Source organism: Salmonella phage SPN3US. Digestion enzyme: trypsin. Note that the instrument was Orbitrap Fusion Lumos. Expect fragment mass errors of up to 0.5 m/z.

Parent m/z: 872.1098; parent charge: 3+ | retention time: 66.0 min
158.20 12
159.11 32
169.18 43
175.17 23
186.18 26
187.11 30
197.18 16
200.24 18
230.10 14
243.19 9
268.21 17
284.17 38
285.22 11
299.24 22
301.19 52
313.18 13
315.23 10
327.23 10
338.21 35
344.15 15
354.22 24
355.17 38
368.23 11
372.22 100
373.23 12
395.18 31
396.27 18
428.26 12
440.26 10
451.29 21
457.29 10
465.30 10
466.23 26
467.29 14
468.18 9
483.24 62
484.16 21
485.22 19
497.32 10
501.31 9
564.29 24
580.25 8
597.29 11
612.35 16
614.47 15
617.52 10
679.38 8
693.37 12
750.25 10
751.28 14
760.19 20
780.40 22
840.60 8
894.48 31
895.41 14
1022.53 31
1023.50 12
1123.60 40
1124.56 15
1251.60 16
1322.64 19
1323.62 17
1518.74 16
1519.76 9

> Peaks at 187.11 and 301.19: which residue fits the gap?
A difference of 114.08 is observed; it matches asparagine (N), residue mass 114.04.

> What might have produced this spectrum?
SVNAIEPADAQPVAQTQNSELIYR - very strong

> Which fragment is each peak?
y1: 175.17
y2: 338.21
y3: 451.29
y4: 564.29
y5: 693.37
y6: 780.40
y7: 894.48
y8: 1022.53
y9: 1123.60
y10: 1251.60
y11: 1322.64
y13: 1518.74
y13(2+): 760.19
b2: 187.11
b3: 301.19
b4: 372.22
b5(2+): 243.19
b6: 614.47
y1-17: 158.20
b2-18: 169.18
b3-17: 284.17
b4-18: 354.22
b4-17: 355.17
a2: 159.11
a5: 457.29
b12(2+) or b6-17: 597.29
b4 iso1: 373.23
y7 iso1: 895.41
y8 iso1: 1023.50
y9 iso1: 1124.56
y11 iso1: 1323.62
y13 iso1: 1519.76

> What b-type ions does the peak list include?
b2, b3, b4, b5 and b6.